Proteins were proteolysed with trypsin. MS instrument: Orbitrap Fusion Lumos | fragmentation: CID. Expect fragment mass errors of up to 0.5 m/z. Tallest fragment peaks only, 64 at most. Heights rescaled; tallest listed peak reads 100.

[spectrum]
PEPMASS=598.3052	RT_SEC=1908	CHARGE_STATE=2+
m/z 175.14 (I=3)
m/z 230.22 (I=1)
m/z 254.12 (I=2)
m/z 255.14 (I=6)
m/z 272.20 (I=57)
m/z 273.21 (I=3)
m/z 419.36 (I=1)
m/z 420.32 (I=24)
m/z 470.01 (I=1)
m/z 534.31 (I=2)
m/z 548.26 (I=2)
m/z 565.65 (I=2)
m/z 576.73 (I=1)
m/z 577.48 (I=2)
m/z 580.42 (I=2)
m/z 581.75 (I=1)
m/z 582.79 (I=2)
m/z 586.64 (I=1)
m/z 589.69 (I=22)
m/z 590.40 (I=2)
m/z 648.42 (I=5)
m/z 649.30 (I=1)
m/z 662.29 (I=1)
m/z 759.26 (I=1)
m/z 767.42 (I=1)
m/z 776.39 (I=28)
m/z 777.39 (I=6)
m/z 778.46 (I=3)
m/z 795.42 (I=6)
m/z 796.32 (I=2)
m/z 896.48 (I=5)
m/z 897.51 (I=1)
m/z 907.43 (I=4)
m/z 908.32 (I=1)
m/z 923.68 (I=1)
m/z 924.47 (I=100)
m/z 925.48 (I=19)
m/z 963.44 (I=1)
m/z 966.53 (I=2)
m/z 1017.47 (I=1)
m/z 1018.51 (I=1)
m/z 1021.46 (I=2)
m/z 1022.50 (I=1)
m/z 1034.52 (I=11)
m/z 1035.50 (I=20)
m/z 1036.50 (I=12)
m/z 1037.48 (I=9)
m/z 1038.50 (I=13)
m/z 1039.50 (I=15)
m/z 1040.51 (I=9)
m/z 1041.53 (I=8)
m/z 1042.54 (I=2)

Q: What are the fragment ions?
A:
175.14	y1
272.20	y2
776.39	y6
420.32	b1
648.42	b3
795.42	b4
924.47	b5
254.12	y2-H2O
255.14	y2-NH3
907.43	b5-NH3
896.48	a5
649.30	b3+i
796.32	b4+i
908.32	b5-NH3+i
925.48	b5+i

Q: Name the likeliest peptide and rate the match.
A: {"[+304.2071]-DNNFEPR": "almost certain"}

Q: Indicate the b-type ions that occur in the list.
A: b1, b3, b4 and b5.

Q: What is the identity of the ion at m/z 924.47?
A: What appears at m/z 924.47 is b5, namely the first 5 residues (DNNFE), charge 1+.

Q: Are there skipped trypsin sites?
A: No missed sites.

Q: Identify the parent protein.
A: Neuroendocrine convertase 1 (Pcsk1, P28840), residues 471 to 477.